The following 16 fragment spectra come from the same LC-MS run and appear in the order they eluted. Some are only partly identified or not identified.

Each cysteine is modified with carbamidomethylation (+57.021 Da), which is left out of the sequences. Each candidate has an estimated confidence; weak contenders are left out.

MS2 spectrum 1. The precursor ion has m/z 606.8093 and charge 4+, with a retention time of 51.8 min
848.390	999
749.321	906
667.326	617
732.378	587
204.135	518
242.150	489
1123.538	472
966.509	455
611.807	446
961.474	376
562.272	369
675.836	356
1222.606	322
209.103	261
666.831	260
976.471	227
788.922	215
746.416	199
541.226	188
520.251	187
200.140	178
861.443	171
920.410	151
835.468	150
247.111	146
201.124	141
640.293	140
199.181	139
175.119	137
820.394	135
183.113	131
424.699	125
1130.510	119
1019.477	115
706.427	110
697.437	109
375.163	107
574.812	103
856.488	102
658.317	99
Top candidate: AHPDVNN[Deamidated]VLLQVFDDGRLTDGK (favoured, 65%); AHPDVN[Deamidated]NVLLQVFDDGRLTDGK (outside chance, 35%)
The fragments leave the site open.
Observed mass: 2423.208 Da
Annotation, assuming the first:
m/z 204.135: y2
m/z 209.103: b2
m/z 242.150: int. LQ
m/z 375.163: b7++
m/z 424.699: b8++
m/z 520.251: b5
m/z 541.226: int. PDVNN[Deamidated]
m/z 562.272: y10++
m/z 611.807: y11++
m/z 640.293: int. PDVNN[Deamidated]V
m/z 666.831: y12-H2O++
m/z 667.326: y12-NH3++
m/z 675.836: y12++
m/z 732.378: y13++
m/z 746.416: y7
m/z 749.321: b7
m/z 788.922: y14++
m/z 820.394: a8
m/z 848.390: b8
m/z 861.443: y8
m/z 961.474: b9
m/z 976.471: y9
m/z 1123.538: y10
m/z 1222.606: y11

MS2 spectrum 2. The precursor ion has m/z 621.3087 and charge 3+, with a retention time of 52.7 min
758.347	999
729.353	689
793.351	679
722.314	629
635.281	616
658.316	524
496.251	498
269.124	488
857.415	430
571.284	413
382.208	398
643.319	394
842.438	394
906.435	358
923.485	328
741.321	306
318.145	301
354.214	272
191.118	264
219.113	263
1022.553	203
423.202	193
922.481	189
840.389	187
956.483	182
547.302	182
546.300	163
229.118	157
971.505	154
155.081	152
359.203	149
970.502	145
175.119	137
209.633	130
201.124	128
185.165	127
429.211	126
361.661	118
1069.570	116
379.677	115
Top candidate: [Delta:H(2)C(2)]-AGNLNFDVVIASPDTM[Oxidation]R (favoured, 80%)
Observed mass: 1860.904 Da
Annotation:
m/z 155.081: b2
m/z 175.119: y1
m/z 269.124: b3
m/z 318.145: y5++
m/z 354.214: a4
m/z 359.203: y3-CH4SO
m/z 361.661: y6++
m/z 382.208: b4
m/z 423.202: y3
m/z 496.251: b5
m/z 571.284: y5-CH4SO
m/z 635.281: y5
m/z 643.319: b6
m/z 658.316: y6-CH4SO
m/z 722.314: y6
m/z 729.353: y7-CH4SO
m/z 741.321: b7-NH3
m/z 758.347: b7
m/z 793.351: y7
m/z 840.389: b8-NH3
m/z 842.438: y8-CH4SO
m/z 857.415: b8
m/z 906.435: y8
m/z 956.483: b9
m/z 1069.570: b10

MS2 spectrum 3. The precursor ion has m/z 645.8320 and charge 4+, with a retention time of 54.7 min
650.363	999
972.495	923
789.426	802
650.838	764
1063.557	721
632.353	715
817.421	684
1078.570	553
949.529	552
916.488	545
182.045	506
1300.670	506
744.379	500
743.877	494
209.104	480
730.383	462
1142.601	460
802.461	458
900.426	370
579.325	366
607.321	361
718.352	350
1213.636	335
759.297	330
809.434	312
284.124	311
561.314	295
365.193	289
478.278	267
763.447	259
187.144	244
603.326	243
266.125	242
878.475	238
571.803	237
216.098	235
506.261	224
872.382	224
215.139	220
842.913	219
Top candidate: AHGVLTAIDNTWSAGIYFRPFDK as its M+1 isotope (secure, 99%)
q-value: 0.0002
Observed mass: 2579.299 Da (M+1 peak)
Annotation:
m/z 187.144: int. LT-CO
m/z 209.104: b2
m/z 215.139: int. LT
m/z 216.098: int. NT
m/z 266.125: b3
m/z 365.193: b4
m/z 478.278: b5
m/z 506.261: y4
m/z 561.314: b6-H2O
m/z 571.803: y9++
m/z 579.325: b6
m/z 607.321: y10++
m/z 632.353: b7-H2O
m/z 650.363: b7
m/z 650.838: y11++
m/z 743.877: y12++
m/z 744.379: y12++ 13C
m/z 763.447: b8
m/z 809.434: y6
m/z 842.913: y14-NH3++
m/z 878.475: b9
m/z 900.426: y15-NH3++
m/z 972.495: y7
m/z 1142.601: y9
m/z 1213.636: y10
m/z 1300.670: y11

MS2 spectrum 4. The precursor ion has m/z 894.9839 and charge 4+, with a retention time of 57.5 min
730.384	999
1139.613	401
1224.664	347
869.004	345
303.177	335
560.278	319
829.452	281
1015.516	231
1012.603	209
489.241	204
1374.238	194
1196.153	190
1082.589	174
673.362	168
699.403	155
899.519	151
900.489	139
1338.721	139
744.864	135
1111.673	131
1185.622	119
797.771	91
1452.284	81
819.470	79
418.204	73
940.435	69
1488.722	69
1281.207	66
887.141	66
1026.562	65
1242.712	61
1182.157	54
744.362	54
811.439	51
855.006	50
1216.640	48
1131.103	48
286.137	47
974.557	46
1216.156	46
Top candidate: AQTLEVDRLIVSVGRVPNTDNLGLDAVGLAADQR as its M+1 isotope (secure, 99%)
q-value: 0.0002
Observed mass: 3575.906 Da (M+1 peak)
Annotation:
m/z 286.137: int. GLD
m/z 303.177: y2
m/z 418.204: y3
m/z 489.241: y4
m/z 560.278: y5
m/z 673.362: y6
m/z 730.384: y7
m/z 797.771: b22+++
m/z 811.439: y8-H2O
m/z 819.470: b15++
m/z 829.452: y8
m/z 869.004: b16++
m/z 900.489: y9
m/z 974.557: b18++
m/z 1015.516: y10
m/z 1026.562: b9
m/z 1082.589: b20++
m/z 1131.103: b21-NH3++
m/z 1139.613: b21++
m/z 1185.622: y12
m/z 1196.153: b22++
m/z 1216.156: b23-NH3++
m/z 1224.664: b23++
m/z 1281.207: b24++
m/z 1338.721: b25++
m/z 1374.238: b26++
m/z 1452.284: b28++

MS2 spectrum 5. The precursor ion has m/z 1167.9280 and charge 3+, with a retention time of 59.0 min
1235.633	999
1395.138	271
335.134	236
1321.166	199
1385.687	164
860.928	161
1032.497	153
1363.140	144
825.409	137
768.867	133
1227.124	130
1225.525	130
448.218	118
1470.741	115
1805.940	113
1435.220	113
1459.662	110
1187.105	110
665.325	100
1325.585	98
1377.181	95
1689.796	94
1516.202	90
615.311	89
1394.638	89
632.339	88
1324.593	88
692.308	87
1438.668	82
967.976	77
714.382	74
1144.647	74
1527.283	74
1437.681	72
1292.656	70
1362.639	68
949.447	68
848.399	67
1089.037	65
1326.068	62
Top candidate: GNYILAVEGNPPLNQDGMSCIIGGRPFIEQLK as its M+1 isotope (probable, 90%)
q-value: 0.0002
Observed mass: 3500.762 Da (M+1 peak)
Annotation:
m/z 335.134: b3
m/z 448.218: b4
m/z 615.311: b6-NH3
m/z 632.339: b6
m/z 665.325: int. PPLNQD
m/z 714.382: b7-NH3
m/z 1144.647: y10
m/z 1187.105: y21++
m/z 1227.124: y22-NH3++
m/z 1235.633: y22++
m/z 1292.656: y23++
m/z 1321.166: y24++
m/z 1377.181: y25-NH3++
m/z 1385.687: y25++
m/z 1435.220: y26++
m/z 1470.741: y27++
m/z 1527.283: y28++
m/z 1805.940: y16

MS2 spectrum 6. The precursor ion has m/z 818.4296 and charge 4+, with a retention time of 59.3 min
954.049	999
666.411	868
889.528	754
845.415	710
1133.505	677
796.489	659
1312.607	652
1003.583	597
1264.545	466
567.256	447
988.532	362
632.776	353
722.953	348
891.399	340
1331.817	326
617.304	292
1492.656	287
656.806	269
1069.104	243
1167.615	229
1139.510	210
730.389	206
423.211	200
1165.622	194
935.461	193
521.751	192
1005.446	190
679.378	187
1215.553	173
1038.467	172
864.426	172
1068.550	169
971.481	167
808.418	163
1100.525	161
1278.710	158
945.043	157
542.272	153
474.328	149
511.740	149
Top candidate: RPFTDLDCQMVEWFLPTGRPIHVLLTK as its M+1 isotope (probable, 90%)
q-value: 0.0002
Observed mass: 3269.689 Da (M+1 peak)
Annotation:
m/z 423.211: b7++
m/z 474.328: y4
m/z 567.256: b9++
m/z 617.304: b5
m/z 632.776: b10++
m/z 666.411: y12++
m/z 722.953: y13++
m/z 730.389: b6
m/z 796.489: y14++
m/z 845.415: b7
m/z 889.528: y15++
m/z 945.043: y16-H2O++
m/z 954.049: y16++
m/z 1003.583: y17++
m/z 1005.446: b8
m/z 1069.104: y18++
m/z 1133.505: b9
m/z 1264.545: b10
m/z 1331.817: y12
m/z 1492.656: b12

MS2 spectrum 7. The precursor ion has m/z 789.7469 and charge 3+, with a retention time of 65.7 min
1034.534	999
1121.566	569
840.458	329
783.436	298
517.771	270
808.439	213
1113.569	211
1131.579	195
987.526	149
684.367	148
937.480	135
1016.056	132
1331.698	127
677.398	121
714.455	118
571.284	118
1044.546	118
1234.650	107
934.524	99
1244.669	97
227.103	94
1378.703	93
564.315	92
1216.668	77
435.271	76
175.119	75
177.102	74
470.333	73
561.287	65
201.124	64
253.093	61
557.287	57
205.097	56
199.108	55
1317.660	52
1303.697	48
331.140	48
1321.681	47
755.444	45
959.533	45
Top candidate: LRGEDLVGFGSLSPEMLEFLR as its M+2 isotope (secure, 99%)
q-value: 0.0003
Observed mass: 2366.219 Da (M+2 peak)
Annotation:
m/z 175.119: y1
m/z 177.102: int. GF-CO
m/z 199.108: int. PE-CO
m/z 201.124: int. SL
m/z 205.097: int. GF
m/z 227.103: int. PE
m/z 435.271: y3
m/z 517.771: y8++
m/z 557.287: b11-H2O++
m/z 561.287: y9++
m/z 564.315: y4
m/z 571.284: b5
m/z 677.398: y5
m/z 684.367: b6
m/z 755.444: a7
m/z 783.436: b7
m/z 808.439: y6
m/z 840.458: b8
m/z 937.480: y7
m/z 959.533: a9
m/z 987.526: b9
m/z 1034.534: y8
m/z 1044.546: b10
m/z 1113.569: b11-H2O
m/z 1121.566: y9
m/z 1131.579: b11
m/z 1216.668: a12
m/z 1234.650: y10
m/z 1244.669: b12
m/z 1303.697: a13
m/z 1321.681: y11
m/z 1331.698: b13
m/z 1378.703: y12

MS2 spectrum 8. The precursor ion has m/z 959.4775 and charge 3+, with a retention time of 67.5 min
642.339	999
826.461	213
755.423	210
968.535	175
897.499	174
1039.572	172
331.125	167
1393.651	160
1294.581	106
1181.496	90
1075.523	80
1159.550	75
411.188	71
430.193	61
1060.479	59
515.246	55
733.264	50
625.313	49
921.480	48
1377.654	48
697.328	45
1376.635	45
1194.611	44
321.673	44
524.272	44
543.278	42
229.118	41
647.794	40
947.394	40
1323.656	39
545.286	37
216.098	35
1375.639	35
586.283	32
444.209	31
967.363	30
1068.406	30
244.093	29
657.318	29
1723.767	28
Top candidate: YAPCNTMETLLVSQDIAAAALPPLCR as its M+1 isotope (secure, 99%)
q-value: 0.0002
Observed mass: 2875.411 Da (M+1 peak)
Annotation:
m/z 216.098: int. NT
m/z 229.118: int. DI
m/z 244.093: int. QD
m/z 321.673: y5++
m/z 331.125: int. SQD
m/z 430.193: int. VSQD
m/z 444.209: int. SQDI
m/z 545.286: y4
m/z 625.313: y5-NH3
m/z 642.339: y5
m/z 733.264: int. PCNTME
m/z 755.423: y6
m/z 826.461: y7
m/z 897.499: y8
m/z 967.363: b8
m/z 968.535: y9
m/z 1039.572: y10
m/z 1068.406: b9
m/z 1181.496: b10
m/z 1294.581: b11
m/z 1375.639: b12-H2O
m/z 1376.635: b12-NH3
m/z 1393.651: b12
m/z 1723.767: b15

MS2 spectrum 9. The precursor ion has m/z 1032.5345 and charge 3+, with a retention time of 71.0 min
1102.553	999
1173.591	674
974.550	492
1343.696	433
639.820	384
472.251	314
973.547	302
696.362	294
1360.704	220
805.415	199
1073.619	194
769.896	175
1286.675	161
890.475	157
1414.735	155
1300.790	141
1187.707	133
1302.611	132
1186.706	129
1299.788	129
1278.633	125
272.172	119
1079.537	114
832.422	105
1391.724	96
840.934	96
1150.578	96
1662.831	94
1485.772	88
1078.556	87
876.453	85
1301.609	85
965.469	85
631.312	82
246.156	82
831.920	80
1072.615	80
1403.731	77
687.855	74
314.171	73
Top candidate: QVSDVHEAVIAELFAAAGIAPDYAALPEAR as its M+1 isotope (secure, 99%)
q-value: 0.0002
Observed mass: 3094.582 Da (M+1 peak)
Annotation:
m/z 246.156: y2
m/z 314.171: int. IAE
m/z 472.251: y4
m/z 631.312: b12-NH3++
m/z 639.820: b12++
m/z 687.855: b13-NH3++
m/z 696.362: b13++
m/z 769.896: b14++
m/z 805.415: b15++
m/z 832.422: b16-NH3++
m/z 840.934: b16++
m/z 876.453: b17++
m/z 890.475: y8
m/z 965.469: b9
m/z 1078.556: b10
m/z 1102.553: y10
m/z 1173.591: y11
m/z 1278.633: b12
m/z 1286.675: y12
m/z 1343.696: y13
m/z 1360.704: b27++
m/z 1391.724: b13
m/z 1414.735: y14
m/z 1485.772: y15

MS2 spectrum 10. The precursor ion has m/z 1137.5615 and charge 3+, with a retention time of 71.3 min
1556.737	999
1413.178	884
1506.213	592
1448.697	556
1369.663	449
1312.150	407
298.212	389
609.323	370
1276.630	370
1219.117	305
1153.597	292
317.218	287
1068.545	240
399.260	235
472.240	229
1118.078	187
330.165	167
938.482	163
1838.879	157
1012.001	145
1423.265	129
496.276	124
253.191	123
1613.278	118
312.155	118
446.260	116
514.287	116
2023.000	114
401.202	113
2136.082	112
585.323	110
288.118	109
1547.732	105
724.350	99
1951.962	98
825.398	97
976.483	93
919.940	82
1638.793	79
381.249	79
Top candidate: ALITDASDADMAVLALAENVSREDLTDYEIGK as its M+1 isotope (secure, 99%)
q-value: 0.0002
Observed mass: 3409.663 Da (M+1 peak)
Annotation:
m/z 288.118: int. TDA
m/z 298.212: b3
m/z 312.155: int. ITD-H2O
m/z 317.218: y3
m/z 330.165: int. ITD
m/z 381.249: b4-H2O
m/z 399.260: b4
m/z 401.202: int. ITDA
m/z 446.260: y4
m/z 496.276: b5-H2O
m/z 514.287: b5
m/z 585.323: b6
m/z 609.323: y5
m/z 724.350: y6
m/z 825.398: y7
m/z 919.940: y16++
m/z 938.482: y8
m/z 976.483: y17++
m/z 1012.001: y18++
m/z 1068.545: y19++
m/z 1118.078: y20++
m/z 1153.597: y21++
m/z 1219.117: y22++
m/z 1276.630: y23++
m/z 1312.150: y24++
m/z 1369.663: y25++
m/z 1413.178: y26++
m/z 1448.697: y27++
m/z 1506.213: y28++
m/z 1547.732: y29-H2O++
m/z 1556.737: y29++
m/z 1613.278: y30++
m/z 1638.793: y14
m/z 1838.879: y16
m/z 1951.962: y17
m/z 2023.000: y18
m/z 2136.082: y19

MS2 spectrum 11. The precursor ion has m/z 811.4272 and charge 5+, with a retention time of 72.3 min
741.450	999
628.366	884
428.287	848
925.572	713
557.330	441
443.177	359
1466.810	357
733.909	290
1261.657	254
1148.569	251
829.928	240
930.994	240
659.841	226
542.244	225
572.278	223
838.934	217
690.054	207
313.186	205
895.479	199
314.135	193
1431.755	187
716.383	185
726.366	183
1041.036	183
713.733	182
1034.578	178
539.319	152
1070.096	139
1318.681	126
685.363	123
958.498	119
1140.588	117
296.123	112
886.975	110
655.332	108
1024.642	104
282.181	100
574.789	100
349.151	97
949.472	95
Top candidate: AQLEEALQHGALGLSTGLAYANAFSAPTDEVLALAEPLAK as its M+2 isotope (probable, 90%)
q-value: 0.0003
Observed mass: 4052.100 Da (M+2 peak)
Annotation:
m/z 282.181: int. PLA
m/z 296.123: int. PTD-H2O
m/z 313.186: b3
m/z 314.135: int. PTD
m/z 349.151: int. YAN
m/z 428.287: y4
m/z 443.177: int. PTDE
m/z 539.319: y5-H2O
m/z 542.244: int. PTDEV
m/z 557.330: y5
m/z 574.789: b11++
m/z 628.366: y6
m/z 655.332: int. PTDEVL
m/z 659.841: b13++
m/z 716.383: b14++
m/z 733.909: y14++
m/z 741.450: y7
m/z 829.928: b17-H2O++
m/z 838.934: b17++
m/z 895.479: b18++
m/z 925.572: y9
m/z 930.994: b19++
m/z 1024.642: y10
m/z 1140.588: b23++
m/z 1148.569: b11
m/z 1261.657: b12
m/z 1318.681: b13
m/z 1431.755: b14
m/z 1466.810: y14

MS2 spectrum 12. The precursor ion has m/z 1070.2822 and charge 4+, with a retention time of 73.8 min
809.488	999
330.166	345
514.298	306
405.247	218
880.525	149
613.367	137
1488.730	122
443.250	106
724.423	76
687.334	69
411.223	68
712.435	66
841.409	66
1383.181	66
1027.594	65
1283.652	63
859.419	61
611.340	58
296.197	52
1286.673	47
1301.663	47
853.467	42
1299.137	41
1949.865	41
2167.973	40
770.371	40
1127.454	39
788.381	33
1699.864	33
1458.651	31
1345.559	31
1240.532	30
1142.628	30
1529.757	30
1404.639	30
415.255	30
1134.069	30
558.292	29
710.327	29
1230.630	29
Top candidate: SELLPAIEFETAPNPACAVIWMHGLGADGSDFAPVVPELR as its M+1 isotope (secure, 99%)
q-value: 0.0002
Observed mass: 4277.100 Da (M+1 peak)
Annotation:
m/z 296.197: int. PVV
m/z 330.166: b3
m/z 405.247: y7++
m/z 411.223: int. PAIE
m/z 415.255: a4
m/z 443.250: b4
m/z 514.298: y4
m/z 558.292: int. PAIEF
m/z 611.340: b6
m/z 613.367: y5
m/z 687.334: int. PAIEFE
m/z 712.435: y6
m/z 724.423: b7
m/z 809.488: y7
m/z 853.467: b8
m/z 880.525: y8
m/z 1027.594: y9
m/z 1134.069: y21++
m/z 1142.628: y10
m/z 1230.630: b11
m/z 1283.652: b12-H2O
m/z 1286.673: y12
m/z 1299.137: y24++
m/z 1301.663: b12
m/z 1383.181: y26++
m/z 1488.730: y28++
m/z 1529.757: y15
m/z 1699.864: y17

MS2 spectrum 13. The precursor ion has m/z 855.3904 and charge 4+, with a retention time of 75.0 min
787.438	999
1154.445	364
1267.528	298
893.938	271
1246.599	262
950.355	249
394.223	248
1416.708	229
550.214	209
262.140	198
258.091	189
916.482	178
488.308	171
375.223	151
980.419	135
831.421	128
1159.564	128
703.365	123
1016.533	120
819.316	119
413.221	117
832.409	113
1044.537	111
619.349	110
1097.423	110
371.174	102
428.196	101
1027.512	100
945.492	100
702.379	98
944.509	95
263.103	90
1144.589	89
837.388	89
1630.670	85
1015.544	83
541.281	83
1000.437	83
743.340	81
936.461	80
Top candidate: FGETDPN[Deamidated]GMFGLFDTPCIGLSDQEPAMLIDK as its M+2 isotope (probable, 90%)
Observed mass: 3417.532 Da (M+2 peak)
Annotation:
m/z 258.091: int. PC
m/z 262.140: y2
m/z 263.103: int. FD
m/z 371.174: int. PCI
m/z 375.223: y3
m/z 394.223: y7++
m/z 413.221: int. PAML
m/z 428.196: int. PCIG
m/z 488.308: y4
m/z 541.281: int. PCIGL
m/z 550.214: b5
m/z 619.349: y5
m/z 787.438: y7
m/z 819.316: b8
m/z 893.938: y16++
m/z 916.482: y8
m/z 950.355: b9
m/z 1027.512: y9-NH3
m/z 1044.537: y9
m/z 1097.423: b10
m/z 1154.445: b11
m/z 1159.564: y10
m/z 1246.599: y11
m/z 1267.528: b12
m/z 1416.708: y13
m/z 1630.670: b15

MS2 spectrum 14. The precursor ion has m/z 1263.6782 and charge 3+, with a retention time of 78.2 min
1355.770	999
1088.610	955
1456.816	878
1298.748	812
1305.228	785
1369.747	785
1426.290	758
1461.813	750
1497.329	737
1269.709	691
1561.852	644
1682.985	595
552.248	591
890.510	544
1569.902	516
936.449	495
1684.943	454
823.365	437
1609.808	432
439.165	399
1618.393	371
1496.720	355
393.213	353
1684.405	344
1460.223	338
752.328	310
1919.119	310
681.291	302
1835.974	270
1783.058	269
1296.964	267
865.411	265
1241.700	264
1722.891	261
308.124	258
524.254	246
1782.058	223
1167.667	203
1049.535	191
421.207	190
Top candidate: ISGYMLEAALEAGFTSAGVHVLLTGPLPTPGIAYLTR as its M+2 isotope (secure, 99%)
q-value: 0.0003
Observed mass: 3788.013 Da (M+2 peak)
Annotation:
m/z 308.124: int. SGY
m/z 393.213: a4
m/z 421.207: b4
m/z 439.165: int. SGYM
m/z 524.254: a5
m/z 552.248: b5
m/z 865.411: b8
m/z 890.510: y8
m/z 936.449: b9
m/z 1049.535: b10
m/z 1088.610: y10
m/z 1167.667: y23++
m/z 1269.709: y25++
m/z 1298.748: y12
m/z 1305.228: y26++
m/z 1355.770: y13
m/z 1369.747: y27++
m/z 1426.290: y28++
m/z 1456.816: y14
m/z 1461.813: y29++
m/z 1497.329: y30++
m/z 1561.852: y31++
m/z 1569.902: y15
m/z 1618.393: y32++
m/z 1682.985: y16
m/z 1782.058: y17
m/z 1783.058: y17 13C
m/z 1919.119: y18

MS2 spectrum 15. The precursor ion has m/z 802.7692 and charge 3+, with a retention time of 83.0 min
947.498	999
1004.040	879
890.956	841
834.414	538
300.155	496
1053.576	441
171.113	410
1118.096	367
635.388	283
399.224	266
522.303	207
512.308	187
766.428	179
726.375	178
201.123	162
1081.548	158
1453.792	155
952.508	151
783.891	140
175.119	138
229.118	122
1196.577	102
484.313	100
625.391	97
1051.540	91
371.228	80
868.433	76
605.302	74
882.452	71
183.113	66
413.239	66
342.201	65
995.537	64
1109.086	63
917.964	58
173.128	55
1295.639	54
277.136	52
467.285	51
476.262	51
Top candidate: GIEVLLLTDRVDEWMLSFLR as its M+1 isotope (secure, 99%)
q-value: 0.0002
Observed mass: 2405.286 Da (M+1 peak)
Annotation:
m/z 171.113: b2
m/z 173.128: int. LS-CO
m/z 175.119: y1
m/z 183.113: int. LS-H2O
m/z 201.123: int. LS
m/z 229.118: int. EV
m/z 300.155: b3
m/z 342.201: int. IEV
m/z 371.228: a4
m/z 399.224: b4
m/z 484.313: a5
m/z 512.308: b5
m/z 522.303: y4
m/z 625.391: b6
m/z 635.388: y5
m/z 726.375: y11++
m/z 766.428: y6
m/z 783.891: y12++
m/z 834.414: y13++
m/z 890.956: y14++
m/z 947.498: y15++
m/z 952.508: y7
m/z 1004.040: y16++
m/z 1053.576: y17++
m/z 1081.548: y8
m/z 1109.086: y18-H2O++
m/z 1118.096: y18++
m/z 1196.577: y9
m/z 1295.639: y10
m/z 1453.792: b13

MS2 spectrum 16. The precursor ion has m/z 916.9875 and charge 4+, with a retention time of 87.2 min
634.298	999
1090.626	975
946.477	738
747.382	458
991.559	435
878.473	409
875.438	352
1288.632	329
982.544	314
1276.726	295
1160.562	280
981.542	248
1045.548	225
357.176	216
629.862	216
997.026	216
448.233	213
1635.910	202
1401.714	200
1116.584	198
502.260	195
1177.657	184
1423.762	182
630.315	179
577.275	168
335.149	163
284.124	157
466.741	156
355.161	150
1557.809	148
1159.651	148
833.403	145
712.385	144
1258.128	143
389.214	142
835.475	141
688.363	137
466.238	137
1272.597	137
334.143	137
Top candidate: Q[Deamidated]ALRPDTILVSVMLVNNEIGVIQDVAQIGEICR (uncertain, 50%); QALRPDTILVSVMLVN[Deamidated]NEIGVIQDVAQIGEICR (outside chance, 20%); QALRPDTILVSVMLVNN[Deamidated]EIGVIQDVAQIGEICR (outside chance, 20%)
Observed mass: 3663.921 Da
Annotation, assuming the first:
m/z 335.149: y2
m/z 357.176: int. NEI
m/z 448.233: y3
m/z 577.275: y4
m/z 634.298: y5
m/z 747.382: y6
m/z 875.438: y7
m/z 878.473: b8-H2O
m/z 946.477: y8
m/z 991.559: b9-H2O
m/z 1045.548: y9
m/z 1090.626: b10-H2O
m/z 1160.562: y10
m/z 1177.657: b11-H2O
m/z 1276.726: b12-H2O
m/z 1288.632: y11
m/z 1401.714: y12
m/z 1557.809: y14

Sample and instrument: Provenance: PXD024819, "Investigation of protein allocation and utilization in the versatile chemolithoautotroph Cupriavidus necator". This sample is of Cupriavidus necator H16 origin. Experimental condition: strain: H16 (DSM 428); genome: GCA_000009285.2; material: whole cells; setting: chemostat steady state; medium: minimal medium, ammonium limitation (fructose carbon source); dilution rate: 0.20 per hour. The peptides result from digestion with trypsin. Acquired on Q Exactive HF with HCD.